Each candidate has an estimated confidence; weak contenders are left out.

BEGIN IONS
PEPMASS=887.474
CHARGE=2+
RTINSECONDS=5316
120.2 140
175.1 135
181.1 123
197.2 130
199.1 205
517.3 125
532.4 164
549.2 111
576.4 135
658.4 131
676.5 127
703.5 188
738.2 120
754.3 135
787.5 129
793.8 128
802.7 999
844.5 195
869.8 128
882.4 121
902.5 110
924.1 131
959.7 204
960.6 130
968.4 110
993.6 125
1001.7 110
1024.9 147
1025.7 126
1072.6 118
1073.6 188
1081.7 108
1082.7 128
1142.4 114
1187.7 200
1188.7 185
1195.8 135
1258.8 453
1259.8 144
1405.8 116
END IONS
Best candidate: GLPTFADLDADLLKER, almost certain, 99%
Mods: none | Chemical formula: C79H128N20O26 | Explained intensity: 55% | Backbone bonds with an ion: 11 of 15 | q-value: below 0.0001 | From protein: Uncharacterized protein (TGME49_284620, S8FB83) | Residues: 1167-1182
Fragment assignments: 120.2 F immonium; 175.1 y1; 658.4 y5; 703.5 y12^2+; 754.3 y13^2+; 787.5 a8; 802.7 y14^2+; 844.5 y7; 959.7 y8; 960.6 y8 isotope; 1001.7 b10; 1072.6 y9; 1187.7 y10; 1188.7 y10 isotope; 1258.8 y11; 1259.8 y11 isotope; 1405.8 y12

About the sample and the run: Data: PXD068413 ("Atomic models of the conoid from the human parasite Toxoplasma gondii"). The sample analysed here came from Toxoplasma gondii. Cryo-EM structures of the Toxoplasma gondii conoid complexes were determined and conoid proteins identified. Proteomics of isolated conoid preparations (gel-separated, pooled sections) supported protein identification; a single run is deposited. For digestion, trypsin was used. Run on Orbitrap Eclipse. Fragment masses are of low resolution, good to about 0.5 m/z.